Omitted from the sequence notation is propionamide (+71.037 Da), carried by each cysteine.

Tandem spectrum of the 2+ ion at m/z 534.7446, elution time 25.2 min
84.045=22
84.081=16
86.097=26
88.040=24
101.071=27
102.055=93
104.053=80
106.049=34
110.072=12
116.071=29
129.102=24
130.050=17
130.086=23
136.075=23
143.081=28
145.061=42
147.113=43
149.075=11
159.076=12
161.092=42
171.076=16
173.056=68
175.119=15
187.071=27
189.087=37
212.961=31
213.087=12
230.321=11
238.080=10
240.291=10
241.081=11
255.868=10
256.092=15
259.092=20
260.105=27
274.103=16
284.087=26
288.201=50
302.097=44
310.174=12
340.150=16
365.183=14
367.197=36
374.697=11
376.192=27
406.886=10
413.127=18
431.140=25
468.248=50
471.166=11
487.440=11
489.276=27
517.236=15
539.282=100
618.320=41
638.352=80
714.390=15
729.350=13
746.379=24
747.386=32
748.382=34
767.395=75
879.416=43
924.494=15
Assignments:
147.11  y1 +K
310.17  y2 +Y
367.20  y3 +G
468.25  y4 +T
539.28  y5 +A
638.35  y6 +V
767.40  y7 +E
173.06  b2 +DG
302.10  b3 +E
431.14  b4 +E
129.10  y1-H2O
130.09  y1-NH3
879.42  y8-NH3
284.09  b3-H2O
413.13  b4-H2O
88.04  a1
145.06  a2
274.10  a3
159.08  int(TG)
187.07  int(GE)
241.08  int(EE-H2O)
259.09  int(EE)
84.05  Imm-E-H2O
84.08  Imm-K-NH3
102.06  Imm-E
136.08  Imm-Y
Plausible peptides:
1. DGEEVATGYK, probability 99%
Mods: none
Calculated mass: 1067.4771 Da
Error: -2.3 ppm
Backbone bonds with an ion: 8 of 9
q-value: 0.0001
Measured neutral mass: 1067.475 Da
Probable second peptide in the scan: STMQELNSR (2+), giving y1 175.12, b2 189.09, y3 376.19, y4 489.28, y5 618.32, y6 746.38

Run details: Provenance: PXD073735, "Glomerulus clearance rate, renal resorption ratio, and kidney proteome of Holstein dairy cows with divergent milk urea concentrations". Species of origin: Bos taurus. Experimental condition: strain: German Holstein; material: kidney cortex and medulla; medium: total mixed ration, 15% crude protein. The proteins had been digested by trypsin. Spectra were acquired on Q Exactive HF.